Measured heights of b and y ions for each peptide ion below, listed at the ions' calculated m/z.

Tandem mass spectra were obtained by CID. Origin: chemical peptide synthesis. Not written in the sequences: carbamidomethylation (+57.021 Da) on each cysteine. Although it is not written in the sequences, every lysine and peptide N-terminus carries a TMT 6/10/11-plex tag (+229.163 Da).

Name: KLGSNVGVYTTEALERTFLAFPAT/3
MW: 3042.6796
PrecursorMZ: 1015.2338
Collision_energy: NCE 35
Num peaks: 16
288.155 10 y3
435.224 60 y4
607.387 10 b8++
688.919 10 b9++
854.488 30 b12++
890.006 40 b13++
946.548 40 b14++
958.609 10 b5
994.012 10 y18++
1089.120 30 b16++
1139.644 60 b17++
1152.605 10 y10
1213.767 130 b8
1269.720 320 b19++
1305.239 909 b20++
1378.773 999 b21++

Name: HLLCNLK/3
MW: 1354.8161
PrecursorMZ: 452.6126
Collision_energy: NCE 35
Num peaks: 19
184.118 10 b1++
240.660 30 b2++
245.184 10 y2++
302.205 30 y3++
367.229 180 b1
376.276 999 y1
377.218 739 b4++
382.220 470 y4++
434.239 450 b5++
438.762 20 y5++
480.313 400 b2
489.360 330 y2
490.781 519 b6++
495.304 30 y6++
593.397 589 b3
603.403 370 y3
753.428 70 b4
763.433 110 y4
867.471 30 b5

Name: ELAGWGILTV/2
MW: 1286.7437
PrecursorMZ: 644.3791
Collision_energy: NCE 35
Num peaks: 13
219.134 307 y2
332.218 307 y3
472.297 77 b2
502.324 269 y5
543.334 307 b3
600.355 77 b4
688.403 38 y6
745.424 115 y7
786.435 461 b5
816.461 38 y8
843.456 192 b6
956.540 999 b7
1069.624 731 b8

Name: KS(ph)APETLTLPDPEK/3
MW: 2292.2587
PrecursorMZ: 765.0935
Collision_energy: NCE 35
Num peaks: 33
301.689 50 y3++
359.203 10 y4++
376.276 130 y1
377.717 60 b2++
407.729 50 y5++
413.235 50 b3++
464.271 20 y6++
505.318 30 y2
526.283 50 b5++
576.807 100 b6++
587.428 30 b1
602.371 999 y3
621.861 10 y9++
633.349 70 b7++
683.873 40 b8++
686.382 20 y10++
717.398 160 y4
734.908 60 y11++
740.415 320 b9++
754.426 20 b2
788.941 40 b10++
814.451 929 y5
825.464 20 b3
846.455 599 b11++
927.535 100 y6
959.502 30 b13++
1028.583 80 y7
1141.667 10 y8
1152.607 20 b6
1242.714 20 y9
1371.757 40 y10
1468.810 50 y11
1539.847 10 y12

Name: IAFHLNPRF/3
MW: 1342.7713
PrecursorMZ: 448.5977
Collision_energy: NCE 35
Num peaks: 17
166.086 20 y1
322.187 20 y2
323.687 20 y5++
343.254 30 b1
349.713 999 b4++
392.217 280 y6++
406.255 150 b5++
414.291 130 b2
419.240 300 y3
463.276 160 b6++
501.269 20 y8++
533.283 619 y4
561.360 869 b3
589.853 40 b8++
646.367 619 y5
698.419 130 b4
783.426 20 y6

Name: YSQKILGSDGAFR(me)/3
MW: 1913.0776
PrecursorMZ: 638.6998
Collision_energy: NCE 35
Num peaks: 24
189.135 40 y1
336.203 10 y2
393.234 90 b1
464.262 799 y4
480.266 40 b2
483.295 340 b4++
539.837 400 b5++
579.289 30 y5
596.379 330 b6++
608.324 60 b3
624.889 80 b7++
653.888 80 y10++
666.321 40 y6
668.405 90 b8++
717.917 70 y11++
723.342 260 y7
725.919 999 b9++
754.430 260 b10++
761.433 290 y12++
789.948 559 b11++
836.426 200 y8
863.482 380 b12++
949.510 70 y9
965.582 10 b4

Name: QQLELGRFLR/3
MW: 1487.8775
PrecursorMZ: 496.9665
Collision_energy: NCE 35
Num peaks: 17
175.119 146 y1
288.203 73 y2
324.701 49 y5++
358.229 195 b1
435.271 219 y3
445.764 24 y7++
486.287 487 b2
502.306 73 y8++
527.814 171 b7++
566.335 171 y9++
599.371 366 b3
601.348 463 b8++
648.394 49 y5
657.890 463 b9++
728.414 999 b4
761.478 49 y6
841.498 49 b5

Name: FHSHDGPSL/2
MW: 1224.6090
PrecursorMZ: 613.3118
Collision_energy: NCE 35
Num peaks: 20
219.134 49 y2
316.187 246 y3
356.667 180 y7++
369.698 65 b4++
373.208 262 y4
377.239 115 b1
425.196 65 y8++
427.211 377 b5++
455.722 410 b6++
488.235 229 y5
504.248 508 b7++
514.298 426 b2
547.764 737 b8++
601.330 295 b3
625.294 131 y6
712.326 213 y7
738.388 655 b4
849.385 82 y8
853.415 999 b5
910.437 426 b6

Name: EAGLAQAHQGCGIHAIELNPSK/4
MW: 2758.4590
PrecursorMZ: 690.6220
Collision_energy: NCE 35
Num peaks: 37
280.684 20 y3++
376.276 20 y1
463.308 20 y2
504.277 20 b8++
542.294 20 y13+++
553.946 160 b14+++
560.361 320 y3
568.307 50 b9++
577.625 110 b15+++
596.817 10 b10++
600.355 10 b4
615.319 170 b16+++
658.334 639 b17+++
671.393 10 b5
674.403 90 y4
675.901 40 y10++
676.833 20 b11++
696.028 40 b18+++
697.032 120 y17+++
705.343 10 b12++
734.043 999 b19+++
761.885 80 b13++
766.393 30 b20+++
787.488 40 y5
795.404 10 b21+++
799.451 10 b6
812.938 20 y13++
830.415 50 b14++
865.933 20 b15++
870.488 20 b7
916.530 30 y6
922.475 20 b16++
986.997 10 b17++
1029.614 10 y7
1043.539 20 b18++
1045.044 10 y17++
1100.651 40 y8

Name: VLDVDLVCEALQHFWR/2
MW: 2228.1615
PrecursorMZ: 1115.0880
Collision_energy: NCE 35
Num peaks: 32
361.198 14 y2
442.323 58 b2
508.267 43 y3
557.350 275 b3
645.326 58 y4
656.418 58 b4
673.327 29 y10++
771.445 261 b5
773.384 72 y5
836.917 72 y13++
884.529 87 b6
886.468 58 y6
894.430 43 y14++
934.993 29 b14++
950.972 116 y15++
957.505 203 y7
983.597 145 b7
1028.032 58 b15++
1086.548 999 y8
1143.628 43 b8
1246.579 130 y9
1272.671 58 b9
1343.708 58 b10
1345.647 87 y10
1456.792 43 b11
1458.731 188 y11
1573.758 58 y12
1584.850 29 b12
1672.826 159 y13
1787.853 29 y14
1868.978 14 b14
1900.937 29 y15